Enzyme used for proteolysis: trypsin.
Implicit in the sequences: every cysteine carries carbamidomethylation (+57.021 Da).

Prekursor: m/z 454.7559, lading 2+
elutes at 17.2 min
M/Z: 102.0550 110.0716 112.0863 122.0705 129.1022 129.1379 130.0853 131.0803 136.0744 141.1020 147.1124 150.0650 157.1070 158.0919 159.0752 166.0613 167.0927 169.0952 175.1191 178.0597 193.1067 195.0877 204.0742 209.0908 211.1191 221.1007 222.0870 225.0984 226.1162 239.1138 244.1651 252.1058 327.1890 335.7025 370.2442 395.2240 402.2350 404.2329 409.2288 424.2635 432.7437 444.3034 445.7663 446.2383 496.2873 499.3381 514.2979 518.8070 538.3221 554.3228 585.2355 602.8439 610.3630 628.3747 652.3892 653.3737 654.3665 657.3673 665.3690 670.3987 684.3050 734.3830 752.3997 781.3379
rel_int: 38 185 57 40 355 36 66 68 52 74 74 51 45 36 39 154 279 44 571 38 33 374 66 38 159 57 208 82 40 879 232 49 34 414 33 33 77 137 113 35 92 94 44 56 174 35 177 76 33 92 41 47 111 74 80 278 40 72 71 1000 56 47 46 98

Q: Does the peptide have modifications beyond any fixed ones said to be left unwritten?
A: The answer is no.

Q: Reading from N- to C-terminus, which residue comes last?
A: R, arginine.

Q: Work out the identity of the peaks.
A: y1 +R at 175.1191; y3 +IR at 444.3034; y5 +PE at 670.3987; y5(2+) at 335.7025; y6(2+) +H at 404.2329; b2 +TH at 239.1138; y1-H2O at 157.1070; y1-NH3 at 158.0919; y5-H2O at 652.3892; y5-NH3 at 653.3737; y5-NH3(2+) at 327.1890; y6-H2O(2+) at 395.2240; b2-H2O at 221.1007; a2 at 211.1191; parent-NH3(2+) at 446.2383; int. PEIR at 496.2873; imm. E at 102.0550; imm. H at 110.0716; imm. R-NH3 at 112.0863

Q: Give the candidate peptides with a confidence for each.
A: THPEIRR
Est. probability: 98%
Runners-up: none found

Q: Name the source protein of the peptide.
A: Sideroflexin-1 (Sfxn1, Q99JR1), residues 309 to 315.

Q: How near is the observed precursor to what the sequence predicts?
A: Error -1.7 ppm vs. calculated m/z 454.7567.

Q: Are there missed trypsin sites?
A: 1 missed, following R6.

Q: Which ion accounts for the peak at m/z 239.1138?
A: m/z 239.1138 is assigned as b2, that is, the first 2 residues (TH), charge 1+.